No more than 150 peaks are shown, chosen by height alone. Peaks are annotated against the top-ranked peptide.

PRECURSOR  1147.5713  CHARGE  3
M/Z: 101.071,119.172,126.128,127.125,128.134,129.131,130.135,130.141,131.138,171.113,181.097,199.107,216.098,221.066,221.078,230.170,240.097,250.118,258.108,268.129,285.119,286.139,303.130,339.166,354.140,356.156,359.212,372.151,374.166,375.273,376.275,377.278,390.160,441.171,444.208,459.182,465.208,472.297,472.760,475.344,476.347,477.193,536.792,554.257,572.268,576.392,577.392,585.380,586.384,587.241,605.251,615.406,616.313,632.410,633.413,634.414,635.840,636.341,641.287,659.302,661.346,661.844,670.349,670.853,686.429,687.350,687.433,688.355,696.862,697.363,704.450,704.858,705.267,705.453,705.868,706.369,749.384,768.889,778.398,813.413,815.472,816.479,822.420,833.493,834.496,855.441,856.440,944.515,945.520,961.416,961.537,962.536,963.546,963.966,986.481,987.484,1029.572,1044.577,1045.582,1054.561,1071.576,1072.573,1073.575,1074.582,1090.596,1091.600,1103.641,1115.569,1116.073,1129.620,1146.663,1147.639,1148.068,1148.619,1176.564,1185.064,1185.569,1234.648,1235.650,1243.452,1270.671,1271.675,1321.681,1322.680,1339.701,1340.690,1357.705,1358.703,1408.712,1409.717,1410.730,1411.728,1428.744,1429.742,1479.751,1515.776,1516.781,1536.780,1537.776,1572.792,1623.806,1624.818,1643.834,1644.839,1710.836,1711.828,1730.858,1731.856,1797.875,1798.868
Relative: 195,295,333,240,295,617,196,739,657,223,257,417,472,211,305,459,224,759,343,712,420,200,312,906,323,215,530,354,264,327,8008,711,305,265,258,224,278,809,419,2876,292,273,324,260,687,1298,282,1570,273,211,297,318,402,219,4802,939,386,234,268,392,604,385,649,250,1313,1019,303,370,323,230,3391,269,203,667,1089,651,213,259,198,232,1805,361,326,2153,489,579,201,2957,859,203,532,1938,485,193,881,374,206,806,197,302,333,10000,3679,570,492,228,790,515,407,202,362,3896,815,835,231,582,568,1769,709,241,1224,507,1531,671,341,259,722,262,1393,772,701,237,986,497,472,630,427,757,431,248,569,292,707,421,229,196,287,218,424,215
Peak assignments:
ion	m/z
y1 +K(tmt)	376.275
y2 +V	475.344
y3 +T	576.392
y4 +G	633.413
y5 +A	704.450
y6 +E	833.493
y7 +E	962.536
y8 +Q	1090.596
y10 +SG	1234.648
y11 +S	1321.681
y11(2+)	661.346
y12 +S	1408.712
y12(2+)	704.858
y13 +A	1479.751
y14 +G	1536.780
y14(2+)	768.889
y15 +S	1623.806
y16 +S	1710.836
y17 +S	1797.875
y24(2+)	1185.064
b1 +(tmt)-E	359.212
b2 +L	472.297
b3 +L	585.380
b4 +T	686.429
b5 +E	815.472
b6 +E	944.515
b7 +Q	1072.573
b9 +PT	1270.671
b10 +S	1357.705
b11 +A	1428.744
b12 +S	1515.776
b13 +G	1572.792
b14 +A	1643.834
b15 +S	1730.858
y4-H2O	615.406
y8-H2O(2+)	536.792
b7-H2O	1054.561
b10-H2O	1339.701
a7	1044.577
int(PT-CO)	171.113
int(PT-H2O)	181.097
int(PT)	199.107
int(ASG)	216.098
int(EQ-H2O)	240.097
int(EQ)	258.108
int(PTS-H2O)	268.129
int(PTS)	286.139
int(SASG)	303.130
int(PTSAS)	444.208
Q immonium	101.071
intact tag	230.170
reporter ion	126.128
reporter ion	127.125
reporter ion	128.134
reporter ion	129.131
reporter ion	130.135
reporter ion	130.141
reporter ion	131.138
y1 M+1	377.278
y2 M+1	476.347
y3 M+1	577.392
b3 M+1	586.384
y4 M+1	634.414
y11(2+) M+1	661.844
b4 M+1	687.433
y5 M+1	705.453
b5 M+1	816.479
y6 M+1	834.496
b6 M+1	945.520
y7 M+1	963.546
a7 M+1	1045.582
b7 M+1	1073.575
b7 M+2	1074.582
y8 M+1	1091.600
y24(2+) M+1	1185.569
y10 M+1	1235.650
b9 M+1	1271.675
y11 M+1	1322.680
b10 M+1	1358.703
y12 M+1	1409.717
y12 M+2	1410.730
y12 M+3	1411.728
b11 M+1	1429.742
b12 M+1	1516.781
y14 M+1	1537.776
y15 M+1	1624.818
b14 M+1	1644.839
y16 M+1	1711.828
b15 M+1	1731.856
y17 M+1	1798.868
Shortlist:
1. (tmt)-ELLTEEQPTSASGASSSGASSSGQEEAGTVK(tmt), probability 99%
Modifications: a TMT 6/10/11-plex tag on the N-terminus and a TMT 6/10/11-plex tag on K31
Theoretical neutral mass: 3439.6844 Da
Precursor mass error: +2.2 ppm
Cleavages seen: 28 of 30
Protein: ATP synthase subunit b (atpF, A0ABX6NM59)
Residues whose order the peaks leave open: P8-T9, S22-G23

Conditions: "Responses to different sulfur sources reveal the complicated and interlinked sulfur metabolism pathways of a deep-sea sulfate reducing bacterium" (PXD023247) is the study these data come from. Sample organism: Oceanidesulfovibrio marinus. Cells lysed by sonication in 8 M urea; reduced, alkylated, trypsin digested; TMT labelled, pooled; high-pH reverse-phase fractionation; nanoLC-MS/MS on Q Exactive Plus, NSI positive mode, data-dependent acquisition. Sample details: run type: fraction series; strain: CS1; material: cells. Digestion enzyme: trypsin. Fragmentation by HCD; spectra measured on Q Exactive Plus.